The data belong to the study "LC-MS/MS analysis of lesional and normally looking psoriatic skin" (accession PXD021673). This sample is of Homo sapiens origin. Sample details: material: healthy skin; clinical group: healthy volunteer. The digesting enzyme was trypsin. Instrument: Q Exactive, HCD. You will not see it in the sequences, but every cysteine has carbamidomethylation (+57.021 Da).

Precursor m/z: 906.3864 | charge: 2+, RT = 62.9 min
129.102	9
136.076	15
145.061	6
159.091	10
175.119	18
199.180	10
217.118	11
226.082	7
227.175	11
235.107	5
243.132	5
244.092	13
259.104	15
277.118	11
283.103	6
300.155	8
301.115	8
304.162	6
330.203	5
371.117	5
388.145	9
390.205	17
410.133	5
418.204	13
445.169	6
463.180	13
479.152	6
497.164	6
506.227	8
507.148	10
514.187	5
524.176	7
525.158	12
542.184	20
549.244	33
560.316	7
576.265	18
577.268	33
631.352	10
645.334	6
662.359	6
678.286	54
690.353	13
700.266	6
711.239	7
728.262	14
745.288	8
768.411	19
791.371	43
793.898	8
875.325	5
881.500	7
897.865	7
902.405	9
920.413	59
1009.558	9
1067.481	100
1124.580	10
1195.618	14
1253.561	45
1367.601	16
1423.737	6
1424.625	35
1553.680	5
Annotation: 175.119 y1, 304.162 y2, 418.204 y3, 549.244 y4, 678.286 y5, 791.371 y6, 920.413 y7, 1067.481 y8, 1253.561 y9, 1367.601 y10, 1424.625 y11, 1553.680 y12, 145.061 b2, 259.104 b3, 388.145 b4, 445.169 b5, 745.288 b7, 902.405 y7-H2O, 371.117 b4-NH3, 542.184 b6-NH3, 728.262 b7-NH3, 875.325 b8-NH3, 897.865 precursor-NH3 2+, 226.082 NE-H2O internal, 243.132 EI internal, 244.092 NE internal, 277.118 FE internal, 283.103 GNE-H2O internal, 301.115 GNE internal, 390.205 FEI internal, 159.091 Imm-W
Best candidate: SGNEGNWFEIEMNER, 99%
Monoisotopic mass: 1810.7581 Da; Precursor mass error: +0.1 ppm; Explained intensity: 65%; Cleavages seen: 13 of 14; Source protein: Desmoglein-1 (DSG1, Q02413); Protein positions: 311-325; Protein's organism: Homo sapiens; Measured neutral mass: 1810.758 Da; Residues whose order the peaks leave open: S1-G2